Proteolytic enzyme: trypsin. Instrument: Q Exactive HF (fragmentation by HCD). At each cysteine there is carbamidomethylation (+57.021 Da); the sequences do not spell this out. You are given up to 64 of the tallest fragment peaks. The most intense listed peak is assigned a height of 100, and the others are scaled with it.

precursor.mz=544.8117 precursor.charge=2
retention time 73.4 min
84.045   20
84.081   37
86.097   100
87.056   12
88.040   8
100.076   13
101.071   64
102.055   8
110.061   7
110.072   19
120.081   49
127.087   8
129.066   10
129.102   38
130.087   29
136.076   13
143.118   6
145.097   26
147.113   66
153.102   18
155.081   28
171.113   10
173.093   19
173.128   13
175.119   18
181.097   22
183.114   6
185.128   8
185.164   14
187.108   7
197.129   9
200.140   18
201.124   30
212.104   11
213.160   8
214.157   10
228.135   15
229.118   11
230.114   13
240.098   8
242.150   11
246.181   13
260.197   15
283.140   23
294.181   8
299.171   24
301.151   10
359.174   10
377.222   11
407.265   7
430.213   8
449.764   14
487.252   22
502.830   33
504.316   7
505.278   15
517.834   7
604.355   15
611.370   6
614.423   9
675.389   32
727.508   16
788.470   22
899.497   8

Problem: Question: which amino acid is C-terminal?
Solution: It is lysine (K).

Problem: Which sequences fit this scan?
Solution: ATQLAVQMVK
Certainty: 99%

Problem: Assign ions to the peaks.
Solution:
  86.097 imm(L/I)
  147.113 y1
  101.071 imm(Q)
  129.102 y1-H2O
  84.081 imm(K-NH3)
  675.389 y6
  130.087 y1-NH3
  155.081 b2-H2O
  145.097 a2
  299.171 AVQ internal
  283.140 b3-H2O
  788.470 y7
  84.045 imm(Q-NH3)
  173.093 b2
  505.278 y4
  604.355 y5
  246.181 y2
  377.222 y3
  359.174 VQM internal
  301.151 b3
  430.213 AVQM internal
  899.497 y8-NH3

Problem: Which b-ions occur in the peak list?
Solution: b2 and b3.

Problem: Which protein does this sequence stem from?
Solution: ATP-dependent zinc metalloprotease YME1 homolog (ymel-1, P54813, Caenorhabditis elegans), residues 591 to 600.

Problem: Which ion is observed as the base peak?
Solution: The ion imm(L/I) gives the peak at m/z 86.097; it corresponds to the immonium ion of leucine or isoleucine.